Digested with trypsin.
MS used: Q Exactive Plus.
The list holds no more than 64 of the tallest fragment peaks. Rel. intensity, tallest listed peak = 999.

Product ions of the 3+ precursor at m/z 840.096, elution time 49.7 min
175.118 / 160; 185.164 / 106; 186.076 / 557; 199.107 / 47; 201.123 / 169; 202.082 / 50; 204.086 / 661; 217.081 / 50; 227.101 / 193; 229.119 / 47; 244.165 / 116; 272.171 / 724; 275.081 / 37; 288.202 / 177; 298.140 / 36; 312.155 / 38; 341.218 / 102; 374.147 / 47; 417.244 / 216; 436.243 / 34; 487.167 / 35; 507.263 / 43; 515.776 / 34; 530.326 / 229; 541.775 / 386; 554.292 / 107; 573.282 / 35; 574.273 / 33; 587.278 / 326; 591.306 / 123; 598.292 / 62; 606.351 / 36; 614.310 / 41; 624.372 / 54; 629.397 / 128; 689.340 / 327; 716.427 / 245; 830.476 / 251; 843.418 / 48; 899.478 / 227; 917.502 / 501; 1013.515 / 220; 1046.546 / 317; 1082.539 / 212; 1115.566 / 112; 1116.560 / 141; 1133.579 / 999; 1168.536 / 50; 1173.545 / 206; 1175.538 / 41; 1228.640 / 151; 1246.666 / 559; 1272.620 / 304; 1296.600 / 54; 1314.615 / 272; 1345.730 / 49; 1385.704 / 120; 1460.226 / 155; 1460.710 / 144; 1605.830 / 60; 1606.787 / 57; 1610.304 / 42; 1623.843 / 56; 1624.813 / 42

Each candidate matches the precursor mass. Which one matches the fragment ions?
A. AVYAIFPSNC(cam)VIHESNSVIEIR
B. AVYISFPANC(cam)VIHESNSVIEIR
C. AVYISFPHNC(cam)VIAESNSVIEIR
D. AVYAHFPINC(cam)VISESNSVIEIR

Which one? D, AVYAHFPINC(cam)VISESNSVIEIR. Compare the matched b and y ions: 9 for A, 9 for B, 9 for C and 20 for D.

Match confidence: near certain, 99%
Labelled peaks: 175.118 -> y(1), 201.123 -> internal-IS, 202.082 -> internal-SN, 217.081 -> internal-SE, 275.081 -> internal-NC(cam), 288.202 -> y(2), 374.147 -> internal-NC(cam)V, 417.244 -> y(3), 507.263 -> b(9)++, 530.326 -> y(4), 587.278 -> b(10)++, 629.397 -> y(5), 689.340 -> b(6), 716.427 -> y(6), 830.476 -> y(7), 899.478 -> b(8), 917.502 -> y(8), 1013.515 -> b(9), 1046.546 -> y(9), 1115.566 -> y(10)-H2O, 1116.560 -> y(10)-NH3, 1133.579 -> y(10), 1173.545 -> b(10), 1228.640 -> y(11)-H2O, 1246.666 -> y(11), 1272.620 -> b(11), 1345.730 -> y(12), 1385.704 -> b(12)